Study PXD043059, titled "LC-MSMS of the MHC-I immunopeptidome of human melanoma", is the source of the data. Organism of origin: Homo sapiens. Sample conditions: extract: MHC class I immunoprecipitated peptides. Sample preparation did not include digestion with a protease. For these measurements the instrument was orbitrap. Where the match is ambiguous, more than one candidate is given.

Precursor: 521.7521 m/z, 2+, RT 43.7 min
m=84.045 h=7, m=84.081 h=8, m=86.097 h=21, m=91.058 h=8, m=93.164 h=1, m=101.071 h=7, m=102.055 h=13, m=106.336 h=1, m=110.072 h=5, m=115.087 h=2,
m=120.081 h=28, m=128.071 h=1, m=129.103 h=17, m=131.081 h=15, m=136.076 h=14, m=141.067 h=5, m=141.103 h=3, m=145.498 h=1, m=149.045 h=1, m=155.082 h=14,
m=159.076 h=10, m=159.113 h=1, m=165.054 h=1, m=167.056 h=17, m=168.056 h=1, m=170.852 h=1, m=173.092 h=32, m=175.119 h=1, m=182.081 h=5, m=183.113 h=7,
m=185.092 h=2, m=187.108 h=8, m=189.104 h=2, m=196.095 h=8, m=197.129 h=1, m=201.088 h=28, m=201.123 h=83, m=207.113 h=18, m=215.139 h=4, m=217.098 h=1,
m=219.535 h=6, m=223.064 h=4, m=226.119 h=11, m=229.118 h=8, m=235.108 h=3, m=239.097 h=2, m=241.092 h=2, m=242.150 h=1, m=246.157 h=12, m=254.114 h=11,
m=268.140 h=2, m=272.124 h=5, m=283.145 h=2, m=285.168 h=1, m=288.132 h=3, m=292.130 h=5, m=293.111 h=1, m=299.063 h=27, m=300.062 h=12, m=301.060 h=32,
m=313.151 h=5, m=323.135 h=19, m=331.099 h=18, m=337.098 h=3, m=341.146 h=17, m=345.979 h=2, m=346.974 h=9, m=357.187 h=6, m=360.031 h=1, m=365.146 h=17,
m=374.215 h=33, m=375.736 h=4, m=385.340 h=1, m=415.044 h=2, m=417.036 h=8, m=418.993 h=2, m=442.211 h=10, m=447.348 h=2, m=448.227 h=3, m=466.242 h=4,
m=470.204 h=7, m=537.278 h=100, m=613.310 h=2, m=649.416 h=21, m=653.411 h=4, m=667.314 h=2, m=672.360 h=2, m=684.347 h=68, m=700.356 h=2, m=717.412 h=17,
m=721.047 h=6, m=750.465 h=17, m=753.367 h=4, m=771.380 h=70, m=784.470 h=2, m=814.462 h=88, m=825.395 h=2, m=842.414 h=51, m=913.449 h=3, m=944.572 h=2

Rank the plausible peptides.
EAASFYQRA
Probability: 0.99

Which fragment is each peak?
84.045 -> imm(E-18); 101.071 -> imm(Q); 102.055 -> a1; 120.081 -> imm(F); 131.081 -> internal AS-28; 136.076 -> imm(Y); 141.067 -> internal AS-18; 159.076 -> internal AS; 173.092 -> a2; 201.088 -> b2; 207.113 -> internal SF-28; 217.098 -> internal SF-18; 235.108 -> internal SF; 246.157 -> y2; 254.114 -> b3-18; 272.124 -> b3; 285.168 -> internal QR; 292.130 -> internal YQ; 341.146 -> b4-18; 357.187 -> y3-17; 374.215 -> y3; 448.227 -> y8-18^2+; 537.278 -> y4; 667.314 -> y5-17; 684.347 -> y5; 753.367 -> y6-18; 771.380 -> y6; 825.395 -> y7-17; 842.414 -> y7; 913.449 -> y8

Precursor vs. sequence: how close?
That is an error of +1.6 ppm, since the calculated m/z is 521.7513.

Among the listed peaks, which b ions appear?
b2 and b3.

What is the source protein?
Transmembrane protein 33 (TMEM33, P57088), residues 50 to 58.